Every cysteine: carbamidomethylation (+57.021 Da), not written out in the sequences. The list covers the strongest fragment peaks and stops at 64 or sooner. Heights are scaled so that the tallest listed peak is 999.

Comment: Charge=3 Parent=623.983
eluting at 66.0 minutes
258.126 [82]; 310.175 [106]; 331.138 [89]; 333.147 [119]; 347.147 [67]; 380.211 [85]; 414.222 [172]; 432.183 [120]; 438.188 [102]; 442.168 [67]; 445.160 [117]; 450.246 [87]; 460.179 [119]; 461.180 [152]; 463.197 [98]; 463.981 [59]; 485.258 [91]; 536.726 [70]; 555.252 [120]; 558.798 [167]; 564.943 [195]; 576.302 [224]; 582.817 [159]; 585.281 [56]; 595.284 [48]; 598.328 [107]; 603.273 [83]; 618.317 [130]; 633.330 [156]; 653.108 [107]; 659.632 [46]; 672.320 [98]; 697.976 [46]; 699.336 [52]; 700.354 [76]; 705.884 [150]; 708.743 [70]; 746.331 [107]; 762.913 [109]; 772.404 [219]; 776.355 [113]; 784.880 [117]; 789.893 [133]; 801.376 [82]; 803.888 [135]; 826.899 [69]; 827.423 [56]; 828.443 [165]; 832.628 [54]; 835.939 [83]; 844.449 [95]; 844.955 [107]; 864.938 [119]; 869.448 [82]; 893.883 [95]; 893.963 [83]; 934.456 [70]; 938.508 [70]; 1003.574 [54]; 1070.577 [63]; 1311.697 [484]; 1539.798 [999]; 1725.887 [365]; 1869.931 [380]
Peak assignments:
331.14  b3
414.22  y7++
442.17  b4-H2O
460.18  b4
485.26  int. LEEL
618.32  prec-NH3+++
699.34  y6
705.88  y12++
801.38  b7
827.42  y7
1311.70  y11
1539.80  y13
1725.89  y14
1869.93  prec
Match: SGWEVLEELKNHAETK (good, 90%)
Modifications: none
Source protein: histidine kinase (SAMN05444388_104230, A0A1M5MNF0)
Location: 855-870
Stretches of unproven order: S1-G2, L6-E7, E8-L9, N11-K16

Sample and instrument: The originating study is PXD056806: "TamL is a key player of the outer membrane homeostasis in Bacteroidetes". The sample originates from Flavobacterium johnsoniae. Sample conditions: medium: CYE medium. Enzymatic digestion was performed using trypsin. The instrument used was timsTOF Pro.